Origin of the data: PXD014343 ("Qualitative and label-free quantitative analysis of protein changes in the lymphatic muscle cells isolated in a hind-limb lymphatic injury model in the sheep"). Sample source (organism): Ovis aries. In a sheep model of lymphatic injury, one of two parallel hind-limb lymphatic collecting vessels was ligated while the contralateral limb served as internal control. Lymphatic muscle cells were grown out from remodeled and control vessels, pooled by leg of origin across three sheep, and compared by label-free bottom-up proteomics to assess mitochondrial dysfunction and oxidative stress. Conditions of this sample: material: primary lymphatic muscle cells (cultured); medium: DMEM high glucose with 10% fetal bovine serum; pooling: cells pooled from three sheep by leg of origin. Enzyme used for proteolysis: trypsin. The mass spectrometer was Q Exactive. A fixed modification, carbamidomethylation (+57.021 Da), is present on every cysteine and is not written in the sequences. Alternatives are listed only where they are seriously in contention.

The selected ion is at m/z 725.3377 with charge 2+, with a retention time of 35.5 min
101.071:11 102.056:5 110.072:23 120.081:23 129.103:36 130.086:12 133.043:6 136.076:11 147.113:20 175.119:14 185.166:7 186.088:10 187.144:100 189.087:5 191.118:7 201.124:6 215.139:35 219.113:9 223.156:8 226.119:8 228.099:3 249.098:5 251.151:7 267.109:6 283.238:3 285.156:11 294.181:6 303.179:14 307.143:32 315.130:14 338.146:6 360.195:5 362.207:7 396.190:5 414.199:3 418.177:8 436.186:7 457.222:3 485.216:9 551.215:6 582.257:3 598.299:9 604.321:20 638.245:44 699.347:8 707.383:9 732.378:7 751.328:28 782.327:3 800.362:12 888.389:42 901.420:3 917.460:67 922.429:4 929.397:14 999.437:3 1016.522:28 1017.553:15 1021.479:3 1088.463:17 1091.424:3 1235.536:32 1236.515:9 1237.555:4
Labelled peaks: 147.11 (y1 +K), 307.14 (y2 +C), 436.19 (y3 +E), 551.22 (y4 +D), 638.25 (y5 +S), 751.33 (y6 +I), 888.39 (y7 +H), 1088.46 (y9 +AE), 1235.54 (y10 +F), 215.14 (b2 +TI), 362.21 (b3 +F), 699.35 (b6 +AEH), 129.10 (y1-H2O), 130.09 (y1-NH3), 418.18 (y3-H2O), 187.14 (a2), 191.12 (internal-FA-CO), 201.12 (internal-IS), 219.11 (internal-FA), 223.16 (internal-HI-CO), 249.10 (internal-EH-H2O), 251.15 (internal-HI), 267.11 (internal-EH), 338.15 (internal-AEH), 485.22 (internal-FAEH), 102.06 (Imm-E), 110.07 (Imm-H), 120.08 (Imm-F), 133.04 (Imm-C(cam))
Sequence: TIFAEHISDECK
Confidence: 99%
Modifications: only the fixed ones | Theoretical neutral mass: 1448.6606 Da | Precursor error: +0.2 ppm | Share of listed intensity explained: 61% | Cleavages seen: 9 of 11 | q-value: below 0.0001 | Precursor neutral mass: 1448.661 Da